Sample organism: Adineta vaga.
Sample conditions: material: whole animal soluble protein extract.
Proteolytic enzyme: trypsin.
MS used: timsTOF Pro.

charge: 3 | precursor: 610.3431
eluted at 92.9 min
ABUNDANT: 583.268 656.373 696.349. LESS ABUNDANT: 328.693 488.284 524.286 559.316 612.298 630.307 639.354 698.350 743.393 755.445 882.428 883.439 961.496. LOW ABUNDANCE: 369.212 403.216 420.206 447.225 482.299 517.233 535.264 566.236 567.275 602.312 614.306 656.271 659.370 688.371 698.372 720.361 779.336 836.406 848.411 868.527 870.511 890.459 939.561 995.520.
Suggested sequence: ISSVQDIFALVPAAEIR - 0.99
Mods: none
Molecular formula: C83H137N21O25
Monoisotopic mass: 1828.0094 Da
Explained intensity: 58%
Bonds covered: 8 of 16
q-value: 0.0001
Measured neutral mass: 1828.007 Da
Order not fixed by the main ion series: I1-D6, A14-R17
Annotated peaks: 328.693 [y6²⁺] | 369.212 [b4-H2O] | 447.225 [internal DIFA] | 488.284 [y4] | 559.316 [y5] | 602.312 [a6] | 612.298 [b6-H2O] | 630.307 [b6] | 639.354 [y6-NH3] | 656.373 [y6] | 743.393 [b7] | 755.445 [y7] | 868.527 [y8] | 890.459 [b8] | 939.561 [y9] | 961.496 [b9]